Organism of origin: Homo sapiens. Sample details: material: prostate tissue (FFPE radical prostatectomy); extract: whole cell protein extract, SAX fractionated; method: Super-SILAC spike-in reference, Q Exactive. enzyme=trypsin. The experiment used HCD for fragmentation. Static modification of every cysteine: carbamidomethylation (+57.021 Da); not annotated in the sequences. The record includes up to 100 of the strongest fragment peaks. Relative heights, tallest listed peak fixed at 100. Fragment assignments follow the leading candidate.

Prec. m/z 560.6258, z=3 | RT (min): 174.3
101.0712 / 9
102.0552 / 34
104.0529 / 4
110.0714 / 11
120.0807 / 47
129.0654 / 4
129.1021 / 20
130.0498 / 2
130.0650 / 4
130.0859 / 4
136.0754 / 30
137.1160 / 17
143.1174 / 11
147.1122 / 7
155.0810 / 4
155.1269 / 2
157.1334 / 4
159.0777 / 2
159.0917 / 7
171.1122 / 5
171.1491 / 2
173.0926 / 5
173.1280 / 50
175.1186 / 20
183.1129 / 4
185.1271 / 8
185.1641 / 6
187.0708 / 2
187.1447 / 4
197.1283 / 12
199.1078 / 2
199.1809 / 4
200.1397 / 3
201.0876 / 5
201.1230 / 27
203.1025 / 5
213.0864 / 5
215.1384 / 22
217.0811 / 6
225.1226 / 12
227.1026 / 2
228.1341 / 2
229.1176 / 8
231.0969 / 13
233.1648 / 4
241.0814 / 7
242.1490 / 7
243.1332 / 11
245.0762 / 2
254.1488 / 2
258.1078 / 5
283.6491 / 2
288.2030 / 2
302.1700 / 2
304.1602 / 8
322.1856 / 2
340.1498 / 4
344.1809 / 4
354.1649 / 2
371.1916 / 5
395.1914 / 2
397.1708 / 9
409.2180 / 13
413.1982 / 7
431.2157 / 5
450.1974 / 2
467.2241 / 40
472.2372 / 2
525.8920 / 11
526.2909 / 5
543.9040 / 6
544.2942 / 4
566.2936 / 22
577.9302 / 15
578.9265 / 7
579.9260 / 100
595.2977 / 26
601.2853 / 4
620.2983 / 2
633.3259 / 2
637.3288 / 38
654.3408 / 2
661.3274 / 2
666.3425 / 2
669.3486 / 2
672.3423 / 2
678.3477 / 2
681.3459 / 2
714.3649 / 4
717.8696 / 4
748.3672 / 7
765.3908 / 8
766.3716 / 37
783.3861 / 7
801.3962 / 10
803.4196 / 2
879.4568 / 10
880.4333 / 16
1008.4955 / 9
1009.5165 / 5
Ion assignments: y1 +R 175.1186 | y2 +E 304.1602 | y3 +Y 467.2241 | y4 +V 566.2936 | y4++ 283.6491 | y5 +A 637.3288 | y6 +E 766.3716 | y7 +L 879.4568 | y8 +E 1008.4955 | b2 +SL 201.1230 | b3 +T 302.1700 | b4 +E 431.2157 | b5 +L 544.2942 | b7 +QE 801.3962 | y3-NH3 450.1974 | y5-NH3 620.2983 | y6-H2O 748.3672 | b2-H2O 183.1129 | b4-H2O 413.1982 | b5-H2O 526.2909 | b6-H2O 654.3408 | b7-H2O 783.3861 | a2 173.1280 | internal LTE 344.1809 | internal ELQ 371.1916 | internal TELQ 472.2372 | imm(Q) 101.0712 | imm(E) 102.0552 | imm(Y) 136.0754
Potential peptides:
1) SLTELQELEAVYER, 99%
Monoisotopic mass: 1678.8414 Da | Error: +8.4 ppm | Explained intensity: 41% | From protein: Conserved oligomeric Golgi complex subunit 4 (COG4, Q9H9E3) | Taxon: Homo sapiens | Observed mass: 1678.856 Da | Residues whose order the peaks leave open: S1-L2